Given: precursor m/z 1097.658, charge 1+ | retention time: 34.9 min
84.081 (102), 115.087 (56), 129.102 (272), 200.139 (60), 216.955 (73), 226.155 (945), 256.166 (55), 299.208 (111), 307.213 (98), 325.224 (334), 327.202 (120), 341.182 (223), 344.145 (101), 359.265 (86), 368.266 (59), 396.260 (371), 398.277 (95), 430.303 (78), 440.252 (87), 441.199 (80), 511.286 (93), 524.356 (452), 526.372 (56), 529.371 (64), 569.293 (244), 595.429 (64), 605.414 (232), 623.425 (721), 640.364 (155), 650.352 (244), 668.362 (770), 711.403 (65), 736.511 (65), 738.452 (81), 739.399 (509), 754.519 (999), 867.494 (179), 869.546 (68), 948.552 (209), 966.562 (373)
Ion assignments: 84.081 immonium K-NH3 | 200.139 int. AK | 226.155 int. PK | 299.208 int. KVA | 325.224 int. PKV | 341.182 int. DPK | 344.145 b3 | 359.265 y3 | 396.260 int. PKVA | 398.277 int. VAKV | 430.303 y4 | 440.252 int. DPKV | 441.199 b4 | 524.356 int. PKVAK | 529.371 y5 | 569.293 b5 | 623.425 int. PKVAKV | 640.364 a6 | 650.352 b6-H2O | 668.362 b6 | 711.403 a7 | 739.399 b7 | 754.519 y7 | 867.494 b8 | 869.546 y8 | 948.552 b9-H2O | 966.562 b9
Top hit: LDDPKVAKVL (99%)
PTMs: none
Formula: C50H88N12O15
Share of listed intensity explained: 85%
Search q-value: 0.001
From protein: Uncharacterized protein (HERILL_LOCUS6160, A0A7R8UMF6)
Position in protein: 19-28
Measured neutral mass: 1096.651 Da
Residues the ladder does not order: L1-D2

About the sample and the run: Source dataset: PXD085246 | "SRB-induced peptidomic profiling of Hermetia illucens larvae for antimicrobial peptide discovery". The sample under study is from Hermetia illucens. Experimental condition: material: whole larvae; time: fifth-instar larvae, 24 h after challenge; treatment: untreated control; extract: 8 M urea lysate, ultrafiltration filtrate (peptides). Proteolytic digestion was not part of the sample preparation. Recorded with HCD fragmentation (instrument: Q Exactive HF-X).